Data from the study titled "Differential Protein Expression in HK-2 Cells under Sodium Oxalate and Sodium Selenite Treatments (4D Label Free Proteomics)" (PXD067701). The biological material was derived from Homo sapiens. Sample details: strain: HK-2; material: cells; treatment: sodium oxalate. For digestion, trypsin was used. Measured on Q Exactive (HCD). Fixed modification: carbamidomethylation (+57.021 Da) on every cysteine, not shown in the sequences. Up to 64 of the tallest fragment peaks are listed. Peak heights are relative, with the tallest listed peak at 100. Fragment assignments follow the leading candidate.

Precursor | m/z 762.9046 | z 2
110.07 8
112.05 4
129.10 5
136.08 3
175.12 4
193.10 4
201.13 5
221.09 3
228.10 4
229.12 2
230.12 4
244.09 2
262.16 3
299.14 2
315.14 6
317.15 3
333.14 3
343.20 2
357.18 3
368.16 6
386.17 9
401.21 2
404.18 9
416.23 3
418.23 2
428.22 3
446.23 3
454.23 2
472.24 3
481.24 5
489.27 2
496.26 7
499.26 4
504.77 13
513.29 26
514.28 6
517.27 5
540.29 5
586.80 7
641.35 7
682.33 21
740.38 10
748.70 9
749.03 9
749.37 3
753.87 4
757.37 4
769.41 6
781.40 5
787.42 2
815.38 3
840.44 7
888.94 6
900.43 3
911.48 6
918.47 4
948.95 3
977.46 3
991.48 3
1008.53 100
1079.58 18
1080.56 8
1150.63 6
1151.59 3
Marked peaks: 175.12 [y1] | 201.13 [b2] | 230.12 [internal SAA] | 262.16 [y2] | 317.15 [internal SSAA] | 357.18 [b4-H2O] | 416.23 [y4] | 428.22 [b5-H2O] | 446.23 [b5] | 496.26 [y5-NH3] | 499.26 [b6-H2O] | 504.77 [y10++] | 513.29 [y5] | 517.27 [b6] | 540.29 [y11++] | 641.35 [y6] | 769.41 [y7] | 840.44 [y8] | 911.48 [y9] | 1008.53 [y10] | 1079.58 [y11] | 1150.63 [y12]
Peptide call: LSSSAAPAAQQPPGSR
Posterior probability: 99%
PTMs: none
Formula: C63H105N21O23
Theoretical neutral mass: 1523.7692 Da
Error: +16.7 ppm
Backbone bonds with an ion: 12 of 15
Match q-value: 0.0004
Specificity: one end was not made by the enzyme
Stretches of unproven order: L1-S2, P13-G14